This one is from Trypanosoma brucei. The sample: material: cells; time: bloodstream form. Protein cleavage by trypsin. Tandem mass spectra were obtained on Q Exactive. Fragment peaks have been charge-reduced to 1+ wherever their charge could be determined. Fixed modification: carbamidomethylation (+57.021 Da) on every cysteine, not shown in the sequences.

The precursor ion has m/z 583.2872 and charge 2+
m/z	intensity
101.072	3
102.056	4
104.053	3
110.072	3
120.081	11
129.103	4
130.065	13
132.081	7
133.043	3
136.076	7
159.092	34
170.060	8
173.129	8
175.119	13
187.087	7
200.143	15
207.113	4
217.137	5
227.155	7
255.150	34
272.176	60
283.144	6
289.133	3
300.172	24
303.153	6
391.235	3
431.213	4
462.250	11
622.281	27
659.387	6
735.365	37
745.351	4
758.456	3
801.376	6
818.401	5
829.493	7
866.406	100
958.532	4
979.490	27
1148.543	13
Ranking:
1. WLMLCGVMR (confident)
Mods: only the fixed ones; Elemental formula: C51H84N14O11S3; Monoisotopic mass: 1164.5606 Da; Cleavages seen: 6 of 8; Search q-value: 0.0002; Organism: Trypanosoma brucei; Precursor neutral mass: 1164.560 Da; Stretches of unproven order: G6-M8
Identified fragments:
104.053 → imm M
133.043 → imm C(cam)
159.092 → imm W
175.119 → y1+
272.176 → a2+
289.133 → y2-NH3+
300.172 → b2+
431.213 → b3+
462.250 → y4+
622.281 → y5+
735.365 → y6+
866.406 → y7+
979.490 → y8+